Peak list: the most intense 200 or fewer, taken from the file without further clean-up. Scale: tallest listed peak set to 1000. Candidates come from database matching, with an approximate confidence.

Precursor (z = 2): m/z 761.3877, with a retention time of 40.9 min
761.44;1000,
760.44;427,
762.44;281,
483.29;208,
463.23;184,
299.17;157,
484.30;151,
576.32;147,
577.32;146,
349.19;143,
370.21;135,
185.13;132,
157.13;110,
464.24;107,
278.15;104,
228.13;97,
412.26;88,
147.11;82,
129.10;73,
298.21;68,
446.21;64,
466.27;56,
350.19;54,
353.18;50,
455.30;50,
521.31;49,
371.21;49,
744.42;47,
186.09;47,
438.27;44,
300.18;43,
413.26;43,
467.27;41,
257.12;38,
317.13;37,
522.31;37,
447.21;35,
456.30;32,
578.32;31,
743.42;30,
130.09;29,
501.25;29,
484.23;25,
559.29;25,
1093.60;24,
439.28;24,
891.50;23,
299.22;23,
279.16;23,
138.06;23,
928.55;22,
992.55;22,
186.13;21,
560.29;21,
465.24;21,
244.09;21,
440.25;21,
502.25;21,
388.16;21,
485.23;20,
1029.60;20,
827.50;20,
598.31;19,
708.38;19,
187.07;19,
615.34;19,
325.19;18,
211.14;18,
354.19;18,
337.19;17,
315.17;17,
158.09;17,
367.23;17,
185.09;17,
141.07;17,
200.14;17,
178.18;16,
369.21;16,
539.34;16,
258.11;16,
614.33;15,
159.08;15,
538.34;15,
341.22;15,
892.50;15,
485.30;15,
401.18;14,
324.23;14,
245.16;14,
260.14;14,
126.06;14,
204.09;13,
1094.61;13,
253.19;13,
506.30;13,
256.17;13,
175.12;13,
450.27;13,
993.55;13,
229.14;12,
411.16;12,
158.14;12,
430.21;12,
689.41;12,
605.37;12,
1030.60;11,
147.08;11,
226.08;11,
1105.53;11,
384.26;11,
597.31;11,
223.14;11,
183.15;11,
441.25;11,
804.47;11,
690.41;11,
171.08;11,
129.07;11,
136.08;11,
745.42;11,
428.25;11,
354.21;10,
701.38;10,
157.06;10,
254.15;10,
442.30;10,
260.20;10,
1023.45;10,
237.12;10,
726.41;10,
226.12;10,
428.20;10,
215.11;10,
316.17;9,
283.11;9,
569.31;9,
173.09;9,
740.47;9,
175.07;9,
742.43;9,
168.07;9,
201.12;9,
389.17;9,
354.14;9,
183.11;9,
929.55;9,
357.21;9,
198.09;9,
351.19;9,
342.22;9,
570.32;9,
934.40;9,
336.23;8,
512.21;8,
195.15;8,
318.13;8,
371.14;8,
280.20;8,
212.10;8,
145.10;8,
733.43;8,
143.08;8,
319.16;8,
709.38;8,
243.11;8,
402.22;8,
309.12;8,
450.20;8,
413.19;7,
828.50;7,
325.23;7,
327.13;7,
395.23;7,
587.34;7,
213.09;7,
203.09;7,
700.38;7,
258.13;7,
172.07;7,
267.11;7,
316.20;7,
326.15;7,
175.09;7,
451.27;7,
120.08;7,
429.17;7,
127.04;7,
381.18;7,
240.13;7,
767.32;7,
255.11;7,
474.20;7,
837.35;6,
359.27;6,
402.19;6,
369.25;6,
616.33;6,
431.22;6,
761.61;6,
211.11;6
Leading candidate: GEGGGATTSAQVM(+15.99)VIK
Confidence: strong
Other candidates: none close
Chemical formula: C62H108N18O24S
Theoretical neutral mass: 1520.7505 Da
Error: +6.8 ppm
From protein: Methyl-CpG-binding protein 2 (Mecp2, Q9Z2D6)
Taxon: Mus musculus
Neutral mass: 1520.761 Da
Identified fragments:
129.10  y1-18
130.09  y1-17
147.11  y1
159.08  a2
187.07  b2
226.08  b3-18
244.09  b3
260.20  y2
283.11  b4-18
359.27  y3
411.16  b6-18
429.17  b6
442.30  y4-64
506.30  y4
512.21  b7-18
605.37  y5
733.43  y6
740.47  y7-64
804.47  y7
827.50  y8-64
828.50  y8-64+i
891.50  y8
892.50  y8+i
928.55  y9-64
929.55  y9-64+i
992.55  y9
993.55  y9+i
1029.60  y10-64
1030.60  y10-64+i
1093.60  y10
1094.61  y10+i

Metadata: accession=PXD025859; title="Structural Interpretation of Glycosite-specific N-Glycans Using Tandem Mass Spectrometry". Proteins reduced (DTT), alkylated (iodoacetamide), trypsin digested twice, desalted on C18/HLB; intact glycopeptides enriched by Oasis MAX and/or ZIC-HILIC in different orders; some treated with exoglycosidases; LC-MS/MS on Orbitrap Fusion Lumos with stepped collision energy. Sample details: organism: Mus musculus; material: brain; treatment: hexosaminidase. Digestion was done with trypsin. Fragmentation: HCD; instrument: Orbitrap Fusion Lumos.